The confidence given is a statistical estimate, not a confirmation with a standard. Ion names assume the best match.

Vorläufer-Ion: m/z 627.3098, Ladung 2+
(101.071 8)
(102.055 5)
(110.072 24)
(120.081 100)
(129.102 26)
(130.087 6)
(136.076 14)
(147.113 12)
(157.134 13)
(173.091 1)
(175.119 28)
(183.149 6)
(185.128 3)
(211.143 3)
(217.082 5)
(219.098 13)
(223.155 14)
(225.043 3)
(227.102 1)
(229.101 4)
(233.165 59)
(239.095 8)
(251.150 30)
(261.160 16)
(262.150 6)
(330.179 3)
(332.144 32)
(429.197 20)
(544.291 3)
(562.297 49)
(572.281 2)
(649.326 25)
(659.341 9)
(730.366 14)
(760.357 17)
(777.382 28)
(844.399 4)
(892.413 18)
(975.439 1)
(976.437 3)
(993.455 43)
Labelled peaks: [(175.119, "y1"), (262.150, "y2"), (562.297, "y5"), (649.326, "y6"), (777.382, "y7"), (892.413, "y8"), (993.455, "y9"), (261.160, "b2"), (544.291, "y5-18"), (760.357, "y7-17"), (976.437, "y9-17"), (975.439, "b9-17"), (233.165, "a2"), (217.082, "int(TD)"), (101.071, "imm(Q)"), (120.081, "imm(F)")]
Interpretation: FLTDQSSNVSR (99%)
Mods: none
Calculated monoisotopic mass: 1252.6048 Da
Cleavages seen: 7 of 10
Measured neutral mass: 1252.605 Da
Stretches of unproven order: F1-L2, S7-V9

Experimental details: Biological source: Arabidopsis thaliana. The sample: strain: Col-0; material: roots; treatment: naphthyl acetic acid; dose: 5 µM; time: 3 days after treatment (17 days growth); medium: 0.3x Murashige and Skoog, 1% sucrose, liquid; extract: anti-GFP co-immunoprecipitation of crosslinked microsomes. The digesting enzyme was trypsin. Data acquired on Q Exactive.